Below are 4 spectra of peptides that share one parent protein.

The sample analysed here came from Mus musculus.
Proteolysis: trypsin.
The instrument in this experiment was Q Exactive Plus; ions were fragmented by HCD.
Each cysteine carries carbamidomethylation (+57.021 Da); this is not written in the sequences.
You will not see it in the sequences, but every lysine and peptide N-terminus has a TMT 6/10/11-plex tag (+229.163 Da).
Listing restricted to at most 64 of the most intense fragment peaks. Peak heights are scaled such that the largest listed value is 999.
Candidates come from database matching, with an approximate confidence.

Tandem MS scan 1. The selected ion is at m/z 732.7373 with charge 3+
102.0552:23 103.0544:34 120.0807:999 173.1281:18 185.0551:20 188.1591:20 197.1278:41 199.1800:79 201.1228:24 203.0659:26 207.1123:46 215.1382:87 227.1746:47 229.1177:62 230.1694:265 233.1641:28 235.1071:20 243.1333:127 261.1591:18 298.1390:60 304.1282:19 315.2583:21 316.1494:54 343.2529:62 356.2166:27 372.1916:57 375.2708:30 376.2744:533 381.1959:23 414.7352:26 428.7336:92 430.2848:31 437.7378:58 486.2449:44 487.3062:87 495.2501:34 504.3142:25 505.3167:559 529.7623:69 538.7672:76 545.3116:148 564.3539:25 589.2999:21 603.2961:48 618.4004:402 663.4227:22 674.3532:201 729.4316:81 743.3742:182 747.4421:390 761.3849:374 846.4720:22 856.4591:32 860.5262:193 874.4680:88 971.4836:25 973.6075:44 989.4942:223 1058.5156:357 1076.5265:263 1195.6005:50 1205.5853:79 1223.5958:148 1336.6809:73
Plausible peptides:
1. LSDESLDSFLIELEK 99%
Peak assignments:
mz,ion
102.0552,imm. E
120.0807,imm. F
173.1281,internal SL-CO
185.0551,internal SD-H2O
199.1800,internal LI-CO
201.1228,internal SL
203.0659,internal SD
207.1123,internal SF-CO
215.1382,internal IE-CO
227.1746,internal LI
229.1177,internal LD
230.1694,whole tag
233.1641,internal FL-CO
235.1071,internal SF
243.1333,internal IE
261.1591,internal FL
298.1390,internal SLD-H2O
315.2583,a(1)
316.1494,internal SLD
343.2529,b(1)
356.2166,internal LIE
376.2744,y(1)
430.2848,b(2)
487.3062,y(6)++
505.3167,y(2)
545.3116,b(3)
618.4004,y(3)
674.3532,b(4)
729.4316,y(4)-H2O
743.3742,b(5)-H2O
747.4421,y(4)
761.3849,b(5)
846.4720,a(6)
856.4591,b(6)-H2O
860.5262,y(5)
874.4680,b(6)
971.4836,b(7)-H2O
973.6075,y(6)
989.4942,b(7)
1058.5156,b(8)-H2O
1076.5265,b(8)
1195.6005,a(9)
1205.5853,b(9)-H2O
1223.5958,b(9)
1336.6809,b(10)

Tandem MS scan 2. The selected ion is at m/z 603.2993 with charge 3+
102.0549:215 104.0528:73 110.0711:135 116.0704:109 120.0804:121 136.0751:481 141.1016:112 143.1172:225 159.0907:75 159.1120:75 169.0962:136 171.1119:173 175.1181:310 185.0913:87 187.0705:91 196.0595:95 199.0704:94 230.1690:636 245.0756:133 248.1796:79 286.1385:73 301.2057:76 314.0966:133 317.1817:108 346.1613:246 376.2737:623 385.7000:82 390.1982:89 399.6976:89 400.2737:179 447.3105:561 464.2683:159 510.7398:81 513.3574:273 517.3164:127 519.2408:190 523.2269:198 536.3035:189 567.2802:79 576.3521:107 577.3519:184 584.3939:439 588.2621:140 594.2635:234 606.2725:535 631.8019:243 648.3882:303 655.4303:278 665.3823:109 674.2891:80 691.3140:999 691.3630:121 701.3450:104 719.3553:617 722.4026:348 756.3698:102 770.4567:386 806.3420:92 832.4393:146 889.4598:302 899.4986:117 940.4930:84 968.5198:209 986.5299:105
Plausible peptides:
1. CESLLGLDPATCSR 99%
Peak assignments:
mz,ion
102.0549,imm. E
175.1181,y(1)
230.1690,whole tag
286.1385,internal GLD
346.1613,y(6)++
390.1982,b(1)
519.2408,b(2)
523.2269,y(4)
588.2621,b(3)-H2O
594.2635,y(5)
606.2725,b(3)
674.2891,y(6)-NH3
691.3140,y(6)
691.3630,a(4)
701.3450,b(4)-H2O
719.3553,b(4)
806.3420,y(7)
832.4393,b(5)
889.4598,b(6)

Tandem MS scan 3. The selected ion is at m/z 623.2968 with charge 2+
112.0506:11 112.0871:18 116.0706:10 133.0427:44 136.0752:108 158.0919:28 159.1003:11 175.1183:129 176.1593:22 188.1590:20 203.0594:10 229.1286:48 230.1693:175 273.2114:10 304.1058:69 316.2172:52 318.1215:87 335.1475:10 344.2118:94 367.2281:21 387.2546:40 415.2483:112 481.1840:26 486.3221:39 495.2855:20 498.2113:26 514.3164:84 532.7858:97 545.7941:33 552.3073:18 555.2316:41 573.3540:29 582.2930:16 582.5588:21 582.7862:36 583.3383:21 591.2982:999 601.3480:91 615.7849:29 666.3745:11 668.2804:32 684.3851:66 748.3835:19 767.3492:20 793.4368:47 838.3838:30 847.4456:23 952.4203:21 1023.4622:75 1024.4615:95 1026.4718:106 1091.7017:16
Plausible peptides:
1. NAVSM(ox)YCR 99%
Peak assignments:
mz,ion
112.0871,imm. R-NH3
133.0427,imm. C(cam)
136.0752,imm. Y
158.0919,y(1)-NH3
175.1183,y(1)
230.1693,whole tag
316.2172,a(1)
318.1215,y(2)-NH3
335.1475,y(2)
344.2118,b(1)
387.2546,a(2)
415.2483,b(2)
481.1840,y(3)-NH3
486.3221,a(3)
498.2113,y(3)
514.3164,b(3)
573.3540,a(4)
583.3383,b(4)-H2O
591.2982,precursor-CH4SO++
601.3480,b(4)
668.2804,y(5)-CH4SO
684.3851,b(5)-CH4SO
748.3835,b(5)
767.3492,y(6)-CH4SO
838.3838,y(7)-CH4SO
847.4456,b(6)-CH4SO

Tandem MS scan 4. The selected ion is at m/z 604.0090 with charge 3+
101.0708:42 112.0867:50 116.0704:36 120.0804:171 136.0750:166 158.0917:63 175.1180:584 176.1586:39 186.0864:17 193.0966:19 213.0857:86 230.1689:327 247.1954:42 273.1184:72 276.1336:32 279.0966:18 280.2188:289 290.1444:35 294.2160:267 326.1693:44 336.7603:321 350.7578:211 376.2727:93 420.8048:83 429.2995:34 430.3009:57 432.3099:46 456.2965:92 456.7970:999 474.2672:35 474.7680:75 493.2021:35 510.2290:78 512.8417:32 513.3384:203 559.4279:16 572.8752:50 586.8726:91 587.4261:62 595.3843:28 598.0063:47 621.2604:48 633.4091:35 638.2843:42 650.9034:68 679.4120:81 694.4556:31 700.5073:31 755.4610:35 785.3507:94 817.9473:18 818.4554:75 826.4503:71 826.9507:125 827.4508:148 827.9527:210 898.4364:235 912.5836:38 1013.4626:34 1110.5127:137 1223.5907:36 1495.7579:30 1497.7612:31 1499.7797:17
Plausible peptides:
1. KLPDIFQGYDR 99%
Peak assignments:
mz,ion
101.0708,imm. Q
112.0867,imm. R-NH3
120.0804,imm. F
136.0750,imm. Y
158.0917,y(1)-NH3
175.1180,y(1)
186.0864,internal QG
213.0857,internal PD
230.1689,whole tag
273.1184,y(2)-NH3
276.1336,internal FQ
279.0966,internal YD
290.1444,y(2)
294.2160,b(1)++
326.1693,internal LPD
350.7578,b(2)++
456.7970,b(4)++
493.2021,y(4)-NH3
510.2290,y(4)
513.3384,b(5)++
559.4279,a(1)
586.8726,b(6)++
587.4261,b(1)
598.0063,precursor-H2O+++
621.2604,y(5)-NH3
638.2843,y(5)
650.9034,b(7)++
679.4120,b(8)++
700.5073,b(2)
785.3507,y(6)
818.4554,b(10)++
898.4364,y(7)
912.5836,b(4)
1013.4626,y(8)
1110.5127,y(9)
1223.5907,y(10)

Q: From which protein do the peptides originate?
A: Protein FAM91A1 (Fam91a1, Q3UVG3).

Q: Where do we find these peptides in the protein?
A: NAVSMYCR (284-291), LSDESLDSFLIELEK (412-426), CESLLGLDPATCSR (479-492), KLPDIFQGYDR (559-569).

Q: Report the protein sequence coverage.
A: 6% (48 of 837 residues).